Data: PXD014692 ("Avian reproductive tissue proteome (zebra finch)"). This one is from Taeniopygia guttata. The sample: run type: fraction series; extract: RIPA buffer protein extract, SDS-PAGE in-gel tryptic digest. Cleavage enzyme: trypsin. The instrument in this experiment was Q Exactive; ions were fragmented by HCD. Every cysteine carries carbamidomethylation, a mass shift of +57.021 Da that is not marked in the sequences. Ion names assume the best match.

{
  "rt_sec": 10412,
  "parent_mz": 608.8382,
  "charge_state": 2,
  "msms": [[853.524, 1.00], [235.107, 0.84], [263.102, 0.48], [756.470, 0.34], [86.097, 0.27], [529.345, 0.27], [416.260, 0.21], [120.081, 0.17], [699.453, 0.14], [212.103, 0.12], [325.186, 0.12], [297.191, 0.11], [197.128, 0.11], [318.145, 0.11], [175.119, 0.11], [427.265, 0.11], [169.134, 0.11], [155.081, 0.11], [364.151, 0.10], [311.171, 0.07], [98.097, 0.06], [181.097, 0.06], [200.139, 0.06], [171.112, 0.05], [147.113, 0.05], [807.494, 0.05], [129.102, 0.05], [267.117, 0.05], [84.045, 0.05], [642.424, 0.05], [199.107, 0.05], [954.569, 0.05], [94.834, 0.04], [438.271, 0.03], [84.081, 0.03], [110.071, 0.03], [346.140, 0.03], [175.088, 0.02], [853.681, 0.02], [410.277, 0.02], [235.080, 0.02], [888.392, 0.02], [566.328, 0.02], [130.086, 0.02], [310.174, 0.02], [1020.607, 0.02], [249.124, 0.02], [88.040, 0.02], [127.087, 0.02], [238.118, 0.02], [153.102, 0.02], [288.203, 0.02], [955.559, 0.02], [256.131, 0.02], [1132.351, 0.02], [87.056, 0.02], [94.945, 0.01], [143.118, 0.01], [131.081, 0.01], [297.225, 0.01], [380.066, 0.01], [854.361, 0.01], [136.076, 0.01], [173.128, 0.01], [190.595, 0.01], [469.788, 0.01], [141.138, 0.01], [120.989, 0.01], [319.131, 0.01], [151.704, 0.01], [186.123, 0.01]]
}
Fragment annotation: 175.119 -> y_1 | 288.203 -> y_2 | 416.260 -> y_4 | 529.345 -> y_5 | 642.424 -> y_6 | 699.453 -> y_7 | 756.470 -> y_8 | 853.524 -> y_9 | 427.265 -> y_9²⁺ | 954.569 -> y_10 | 263.102 -> b_2 | 364.151 -> b_3 | 346.140 -> b_3-H2O | 88.040 -> a_1 | 235.107 -> a_2 | 127.087 -> internal PG-CO | 143.118 -> internal GI-CO | 155.081 -> internal PG | 171.112 -> internal GI | 181.097 -> internal TP-H2O | 199.107 -> internal TP | 212.103 -> internal PGG | 238.118 -> internal TPG-H2O | 249.124 -> internal FT | 256.131 -> internal TPG | 325.186 -> internal PGGI | 438.271 -> internal PGGIL | 86.097 -> imm. L/I | 120.081 -> imm. F
Hits:
  DFTPGGILGAIR (almost certain, 99%)
Elemental formula: C55H89N15O16
Theoretical neutral mass: 1215.6612 Da
Explained intensity: 77%
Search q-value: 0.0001
Neutral mass: 1215.662 Da
Order taken from the database: D1-F2, G9-A10